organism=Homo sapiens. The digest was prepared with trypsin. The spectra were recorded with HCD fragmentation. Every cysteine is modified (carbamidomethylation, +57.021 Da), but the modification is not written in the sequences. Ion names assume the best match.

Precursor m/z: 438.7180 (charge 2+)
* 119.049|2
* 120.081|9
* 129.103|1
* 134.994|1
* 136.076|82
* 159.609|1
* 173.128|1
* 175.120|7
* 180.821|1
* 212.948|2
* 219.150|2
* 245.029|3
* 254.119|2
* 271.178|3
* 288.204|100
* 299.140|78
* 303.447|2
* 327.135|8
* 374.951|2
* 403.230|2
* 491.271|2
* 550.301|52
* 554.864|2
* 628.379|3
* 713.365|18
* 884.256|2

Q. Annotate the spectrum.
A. 120.08 imm. F, 136.08 imm. Y, 175.12 y1, 271.18 y2-NH3, 288.20 y2, 299.14 a2, 327.14 b2, 403.23 y3, 550.30 y4, 713.37 y5

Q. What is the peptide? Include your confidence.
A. YYFDLR (prob. 0.99)

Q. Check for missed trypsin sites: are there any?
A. No site was missed.

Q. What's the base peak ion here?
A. m/z 288.204, ion y2, the last 2 residues (LR), charge 1+.